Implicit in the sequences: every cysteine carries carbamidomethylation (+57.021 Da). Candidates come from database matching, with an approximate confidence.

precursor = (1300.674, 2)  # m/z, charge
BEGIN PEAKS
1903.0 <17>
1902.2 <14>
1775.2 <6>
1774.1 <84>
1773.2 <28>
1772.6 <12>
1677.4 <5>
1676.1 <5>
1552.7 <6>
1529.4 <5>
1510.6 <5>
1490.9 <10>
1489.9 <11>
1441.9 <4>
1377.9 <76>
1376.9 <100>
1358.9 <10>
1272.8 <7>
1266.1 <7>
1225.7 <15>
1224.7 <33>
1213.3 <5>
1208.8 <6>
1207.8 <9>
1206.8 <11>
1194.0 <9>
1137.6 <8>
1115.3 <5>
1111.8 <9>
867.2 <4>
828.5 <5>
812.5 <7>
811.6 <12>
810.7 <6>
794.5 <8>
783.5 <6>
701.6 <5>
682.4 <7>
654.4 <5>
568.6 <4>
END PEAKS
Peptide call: TLNEGAIEPWIPTSSDFYPTLLK(+8.01) - 0.90
Share of listed intensity explained: 66% | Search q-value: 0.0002 | Source protein: UvrABC system protein A (uvrA, P63382) | Residues: 300-322 | Protein's organism: Staphylococcus aureus | Observed mass: 2599.333 Da | Order not shown by the fragments: T1-L2, N3-I7, P12-K23
Interpreted peaks:
568.6  b6-H2O
682.4  b7-NH3
810.7  b8-H2O
811.6  b8-NH3
812.5  b8-NH3 13C
828.5  b8
1111.8  b10
1194.0  y21 2+
1206.8  b11-H2O
1224.7  b11
1225.7  b11 13C
1358.9  y12-H2O
1376.9  y12
1377.9  y12 13C
1489.9  y13
1490.9  y13 13C
1676.1  y14
1773.2  y15
1902.2  y16
1903.0  y16 13C

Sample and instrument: Organism of origin: Staphylococcus aureus subsp. aureus str. Newman. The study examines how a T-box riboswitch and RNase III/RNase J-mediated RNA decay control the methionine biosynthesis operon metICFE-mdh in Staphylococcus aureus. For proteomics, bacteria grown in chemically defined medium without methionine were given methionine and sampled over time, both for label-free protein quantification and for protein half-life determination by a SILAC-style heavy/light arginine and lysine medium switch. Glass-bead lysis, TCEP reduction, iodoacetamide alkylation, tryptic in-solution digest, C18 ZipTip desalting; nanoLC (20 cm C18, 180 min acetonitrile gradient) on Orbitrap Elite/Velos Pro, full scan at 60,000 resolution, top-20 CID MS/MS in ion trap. The peptides result from digestion with trypsin. Ions fragmented via CID. Fragments were measured at unit resolution, so match them within 0.5 m/z.